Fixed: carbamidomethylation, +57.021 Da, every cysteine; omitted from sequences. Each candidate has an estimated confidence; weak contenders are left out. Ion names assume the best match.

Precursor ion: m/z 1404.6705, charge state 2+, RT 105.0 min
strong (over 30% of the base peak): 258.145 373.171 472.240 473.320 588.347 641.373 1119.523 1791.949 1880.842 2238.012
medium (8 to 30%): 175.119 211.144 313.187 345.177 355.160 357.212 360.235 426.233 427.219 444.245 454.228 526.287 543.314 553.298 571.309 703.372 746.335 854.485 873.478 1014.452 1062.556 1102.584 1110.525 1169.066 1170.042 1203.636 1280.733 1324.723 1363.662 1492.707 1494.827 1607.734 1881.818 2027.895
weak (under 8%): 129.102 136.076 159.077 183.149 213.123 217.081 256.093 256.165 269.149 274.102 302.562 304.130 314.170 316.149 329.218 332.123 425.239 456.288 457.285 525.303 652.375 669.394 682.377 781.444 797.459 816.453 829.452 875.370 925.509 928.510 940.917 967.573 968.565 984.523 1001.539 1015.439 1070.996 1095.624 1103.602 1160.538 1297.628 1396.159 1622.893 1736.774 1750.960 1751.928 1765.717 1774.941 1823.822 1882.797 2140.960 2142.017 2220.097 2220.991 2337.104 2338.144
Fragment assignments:
175.119	y(1)
360.235	y(3)
473.320	y(4)
588.347	y(5)
703.372	y(6)
816.453	y(7)
873.478	y(8)
1001.539	y(9)
1102.584	y(10)
1203.636	y(11)
1363.662	y(12)
1492.707	y(13)
1607.734	y(14)
1736.774	y(15)
1823.822	y(16)
1880.842	y(17)
940.917	y(17)^2
2027.895	y(18)
1014.452	y(18)^2
1070.996	y(19)^2
1119.523	y(20)^2
2337.104	y(21)
1297.628	y(24)^2
316.149	b(3)
373.171	b(4)
472.240	b(5)
571.309	b(6)
781.444	b(8)
928.510	b(9)
2220.991	b(21)
456.288	y(4)-NH3
1110.525	y(20)-H2O^2
1160.538	y(21)-NH3^2
355.160	b(4)-H2O
454.228	b(5)-H2O
553.298	b(6)-H2O
345.177	a(4)
444.245	a(5)
543.314	a(6)
1396.159	prec-NH3^2
159.077	TG internal
183.149	PL-CO internal
211.144	PL internal
217.081	DT internal
256.093	DTG-H2O internal
256.165	GVV internal
258.145	TGV internal
274.102	DTG internal
357.212	TGVV internal
Candidate sequences:
* VDTGVVPLFGSEDECTTQGLDDLGKR	high, 99%
Monoisotopic mass: 2807.3284 Da
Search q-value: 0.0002
Protein match: Fructose-bisphosphate aldolase (GEV33_013695, A0A8J6LDK0)
Location: 432-457
Organism: Tenebrio molitor
Measured neutral mass: 2807.326 Da
Residues whose order the peaks leave open: V1-D2, G24-K25

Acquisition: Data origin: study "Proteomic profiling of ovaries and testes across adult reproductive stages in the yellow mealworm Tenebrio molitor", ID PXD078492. The sample was taken from Tenebrio molitor. Conditions of this sample: material: ovary; time: 1 days post-eclosion. The digestion used trypsin. Fragment spectra were generated by HCD and measured on Q Exactive HF.